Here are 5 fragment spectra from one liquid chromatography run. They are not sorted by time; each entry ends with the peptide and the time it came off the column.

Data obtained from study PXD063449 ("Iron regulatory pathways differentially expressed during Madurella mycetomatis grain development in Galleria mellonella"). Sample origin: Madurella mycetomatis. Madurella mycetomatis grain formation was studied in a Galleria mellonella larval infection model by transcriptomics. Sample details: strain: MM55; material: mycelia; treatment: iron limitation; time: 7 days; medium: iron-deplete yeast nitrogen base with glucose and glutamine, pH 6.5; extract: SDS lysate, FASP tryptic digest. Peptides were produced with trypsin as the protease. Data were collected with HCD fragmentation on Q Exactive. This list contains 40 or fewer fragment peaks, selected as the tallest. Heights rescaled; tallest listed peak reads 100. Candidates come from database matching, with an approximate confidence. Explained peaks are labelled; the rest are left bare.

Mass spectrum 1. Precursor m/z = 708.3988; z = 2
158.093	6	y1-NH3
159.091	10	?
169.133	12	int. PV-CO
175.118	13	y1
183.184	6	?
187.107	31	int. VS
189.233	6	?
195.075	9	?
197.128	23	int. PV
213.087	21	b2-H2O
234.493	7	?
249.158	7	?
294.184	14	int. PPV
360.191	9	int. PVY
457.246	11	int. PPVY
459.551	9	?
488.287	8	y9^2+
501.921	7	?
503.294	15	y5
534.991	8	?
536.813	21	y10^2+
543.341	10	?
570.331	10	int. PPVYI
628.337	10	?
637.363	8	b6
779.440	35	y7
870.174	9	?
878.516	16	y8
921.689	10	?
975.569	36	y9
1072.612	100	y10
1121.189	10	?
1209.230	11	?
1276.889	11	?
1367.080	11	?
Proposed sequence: [Acetyl]-TSLPPVYIVSAAR - 99%
RT (min): 78.3

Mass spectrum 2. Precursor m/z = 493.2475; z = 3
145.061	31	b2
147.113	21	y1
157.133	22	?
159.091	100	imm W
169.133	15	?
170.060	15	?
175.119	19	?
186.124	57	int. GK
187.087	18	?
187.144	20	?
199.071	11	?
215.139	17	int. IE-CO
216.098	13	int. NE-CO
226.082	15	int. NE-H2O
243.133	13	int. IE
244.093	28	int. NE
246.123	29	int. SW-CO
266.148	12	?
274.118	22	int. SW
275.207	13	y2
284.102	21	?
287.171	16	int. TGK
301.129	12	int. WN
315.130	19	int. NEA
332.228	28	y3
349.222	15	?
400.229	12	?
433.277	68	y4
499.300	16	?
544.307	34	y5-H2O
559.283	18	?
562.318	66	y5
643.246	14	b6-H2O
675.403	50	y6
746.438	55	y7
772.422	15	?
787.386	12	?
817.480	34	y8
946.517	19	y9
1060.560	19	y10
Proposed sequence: SGSWNEAAIETGKK - 99%
RT (min): 22.4

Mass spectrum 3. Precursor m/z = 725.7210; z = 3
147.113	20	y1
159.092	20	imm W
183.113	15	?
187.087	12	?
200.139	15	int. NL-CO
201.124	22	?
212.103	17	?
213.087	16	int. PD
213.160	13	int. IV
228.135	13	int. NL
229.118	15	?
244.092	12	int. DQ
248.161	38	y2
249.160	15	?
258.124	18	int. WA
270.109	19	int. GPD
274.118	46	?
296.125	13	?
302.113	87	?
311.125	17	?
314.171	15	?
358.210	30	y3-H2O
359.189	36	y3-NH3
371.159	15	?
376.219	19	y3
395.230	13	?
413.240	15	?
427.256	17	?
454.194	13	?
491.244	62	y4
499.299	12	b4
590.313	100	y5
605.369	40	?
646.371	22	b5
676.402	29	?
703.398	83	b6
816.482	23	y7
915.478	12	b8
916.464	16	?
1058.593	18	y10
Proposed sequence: KIWAFGPDTTGANLIVDQTK - 99%
RT (min): 61.4

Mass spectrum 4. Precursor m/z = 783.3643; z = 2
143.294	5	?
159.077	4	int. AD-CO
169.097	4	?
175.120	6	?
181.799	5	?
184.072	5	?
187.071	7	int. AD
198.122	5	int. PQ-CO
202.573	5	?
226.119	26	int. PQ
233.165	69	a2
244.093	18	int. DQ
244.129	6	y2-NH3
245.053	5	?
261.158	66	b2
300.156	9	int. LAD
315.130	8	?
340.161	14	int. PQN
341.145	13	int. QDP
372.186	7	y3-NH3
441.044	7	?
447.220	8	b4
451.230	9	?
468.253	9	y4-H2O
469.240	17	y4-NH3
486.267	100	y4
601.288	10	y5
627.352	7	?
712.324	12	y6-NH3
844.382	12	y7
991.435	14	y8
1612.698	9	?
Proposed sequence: FLADQFDQDPQNK - 98%
RT (min): 39.4

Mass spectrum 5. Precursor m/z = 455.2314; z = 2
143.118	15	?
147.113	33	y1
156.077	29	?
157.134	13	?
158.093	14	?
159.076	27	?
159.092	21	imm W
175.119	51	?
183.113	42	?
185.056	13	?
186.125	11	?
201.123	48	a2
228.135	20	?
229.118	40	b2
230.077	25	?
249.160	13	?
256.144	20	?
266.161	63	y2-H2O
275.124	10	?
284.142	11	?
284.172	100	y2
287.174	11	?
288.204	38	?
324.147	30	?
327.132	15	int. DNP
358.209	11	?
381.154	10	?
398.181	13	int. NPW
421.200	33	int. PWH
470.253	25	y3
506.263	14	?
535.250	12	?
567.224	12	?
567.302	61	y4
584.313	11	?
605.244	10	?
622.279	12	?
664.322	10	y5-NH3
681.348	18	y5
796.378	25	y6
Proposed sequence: LDNPWHK - 99%
RT (min): 22.4